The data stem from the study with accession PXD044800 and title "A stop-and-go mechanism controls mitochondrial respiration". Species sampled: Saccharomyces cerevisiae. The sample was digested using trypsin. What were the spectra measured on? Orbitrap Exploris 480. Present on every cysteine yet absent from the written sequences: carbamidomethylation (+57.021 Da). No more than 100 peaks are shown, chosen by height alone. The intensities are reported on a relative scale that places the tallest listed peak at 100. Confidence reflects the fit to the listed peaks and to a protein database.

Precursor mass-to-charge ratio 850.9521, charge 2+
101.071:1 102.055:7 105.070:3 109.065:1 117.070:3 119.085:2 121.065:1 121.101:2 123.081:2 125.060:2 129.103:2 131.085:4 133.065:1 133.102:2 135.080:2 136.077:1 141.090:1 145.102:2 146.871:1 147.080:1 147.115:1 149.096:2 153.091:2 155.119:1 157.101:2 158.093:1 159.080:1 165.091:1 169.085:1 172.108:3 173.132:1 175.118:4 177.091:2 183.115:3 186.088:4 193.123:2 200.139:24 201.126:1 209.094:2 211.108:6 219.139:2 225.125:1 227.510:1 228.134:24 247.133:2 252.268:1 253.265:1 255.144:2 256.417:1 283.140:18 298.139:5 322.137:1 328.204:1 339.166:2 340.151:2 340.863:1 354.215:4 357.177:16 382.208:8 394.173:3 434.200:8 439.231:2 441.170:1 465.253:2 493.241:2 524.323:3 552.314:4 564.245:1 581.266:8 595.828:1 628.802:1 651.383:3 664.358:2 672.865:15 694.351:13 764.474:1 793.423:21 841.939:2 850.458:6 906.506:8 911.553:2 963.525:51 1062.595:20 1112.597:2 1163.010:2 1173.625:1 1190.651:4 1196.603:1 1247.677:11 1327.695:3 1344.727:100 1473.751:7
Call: NLEPGQVGIVLFGSDR (secure, 99%)
Formula: C75H121N21O24
Calculated monoisotopic mass: 1699.8893 Da
Precursor mass error: +0.2 ppm
Share of listed intensity explained: 79%
From protein: ATP synthase subunit alpha, mitochondrial (ATP1, P07251)
Protein positions: 102-117
Measured neutral mass: 1699.890 Da
Cleavage: one end was not made by the enzyme
Marked peaks:
- y(1), 175.118
- y(4), 434.200
- y(5), 581.266
- y(6), 694.351
- y(7), 793.423
- y(8), 906.506
- y(9), 963.525
- y(10), 1062.595
- y(11), 1190.651
- y(11)++, 595.828
- y(12), 1247.677
- y(13), 1344.727
- y(13)++, 672.865
- y(14), 1473.751
- b(2), 228.134
- b(3), 357.177
- y(1)-NH3, 158.093
- y(5)-NH3, 564.245
- y(11)-NH3, 1173.625
- y(13)-NH3, 1327.695
- y(13)-NH3++, 664.358
- b(2)-NH3, 211.108
- b(3)-H2O, 339.166
- b(3)-NH3, 340.151
- b(5)-H2O, 493.241
- a(2), 200.139
- parent-H2O++, 841.939
- int(GQ), 186.088
- int(PGQ), 283.140
- int(PGQV), 382.208
- int(PGQVG), 439.231
- int(PGQVGI), 552.314
- Q immonium, 101.071
- E immonium, 102.055